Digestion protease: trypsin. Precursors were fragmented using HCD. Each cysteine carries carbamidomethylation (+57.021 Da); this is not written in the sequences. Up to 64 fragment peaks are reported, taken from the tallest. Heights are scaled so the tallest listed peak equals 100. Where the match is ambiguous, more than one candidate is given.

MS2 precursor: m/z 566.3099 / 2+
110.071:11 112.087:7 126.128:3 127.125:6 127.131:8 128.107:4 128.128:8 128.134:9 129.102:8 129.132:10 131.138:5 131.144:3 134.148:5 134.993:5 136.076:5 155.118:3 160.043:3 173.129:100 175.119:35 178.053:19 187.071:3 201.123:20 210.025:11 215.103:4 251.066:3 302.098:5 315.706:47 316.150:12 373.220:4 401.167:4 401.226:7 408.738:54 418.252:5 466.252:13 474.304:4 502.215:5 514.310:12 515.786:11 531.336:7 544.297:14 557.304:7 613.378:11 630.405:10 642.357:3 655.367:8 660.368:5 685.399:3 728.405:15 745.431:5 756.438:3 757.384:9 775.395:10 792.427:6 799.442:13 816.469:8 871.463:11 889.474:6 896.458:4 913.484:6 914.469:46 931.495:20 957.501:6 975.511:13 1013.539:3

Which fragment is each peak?
175.119 -> y1 +R, 418.252 -> y3 +SR, 531.336 -> y4 +L, 630.405 -> y5 +V, 315.706 -> y5^2, 745.431 -> y6 +D, 373.220 -> y6^2, 816.469 -> y7 +A, 408.738 -> y7^2, 931.495 -> y8 +D, 466.252 -> y8^2, 515.786 -> y9^2 +V, 201.123 -> b2 +TV, 316.150 -> b3 +D, 502.215 -> b5 +AD, 957.501 -> b9, 401.226 -> y3-17, 514.310 -> y4-17, 613.378 -> y5-17, 728.405 -> y6-17, 799.442 -> y7-17, 913.484 -> y8-18, 914.469 -> y8-17, 1013.539 -> y9-17, 173.129 -> a2, 557.304 -> precursor-18^2, 187.071 -> internal DA, 215.103 -> internal VD, 302.098 -> internal DAD, 401.167 -> internal VDAD, 112.087 -> Imm-R-17

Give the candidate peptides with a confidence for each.
* TVDADVLSRR | 99%